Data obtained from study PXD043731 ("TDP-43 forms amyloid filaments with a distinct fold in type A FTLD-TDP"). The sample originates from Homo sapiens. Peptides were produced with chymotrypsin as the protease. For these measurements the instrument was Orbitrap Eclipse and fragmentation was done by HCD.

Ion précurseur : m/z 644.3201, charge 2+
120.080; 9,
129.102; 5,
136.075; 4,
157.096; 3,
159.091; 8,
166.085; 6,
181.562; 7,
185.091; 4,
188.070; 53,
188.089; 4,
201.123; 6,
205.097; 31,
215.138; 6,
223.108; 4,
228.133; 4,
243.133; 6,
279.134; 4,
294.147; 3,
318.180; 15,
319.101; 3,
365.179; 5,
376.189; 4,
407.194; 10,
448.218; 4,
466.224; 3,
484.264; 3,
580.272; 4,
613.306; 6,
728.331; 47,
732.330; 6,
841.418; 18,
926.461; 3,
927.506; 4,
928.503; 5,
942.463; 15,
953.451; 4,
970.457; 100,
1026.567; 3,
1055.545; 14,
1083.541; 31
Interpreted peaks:
ion	m/z
immonium W	159.091
y1	205.097
internal-IE-CO	215.138
internal-IE	243.133
y2	318.180
b4	484.264
b5	613.306
b6	728.331
b7	841.418
a8	942.463
b8	970.457
a9	1055.545
b9	1083.541
Putative peptide: NRNVEDIELW
ID confidence: very high
Elemental formula: C56H86N16O19
Calculated monoisotopic mass: 1286.6255 Da
Explained intensity: 64%
Bond coverage: 6 of 9
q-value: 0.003
Source protein: Spectrin alpha chain, non-erythrocytic 1 (SPTAN1, Q13813)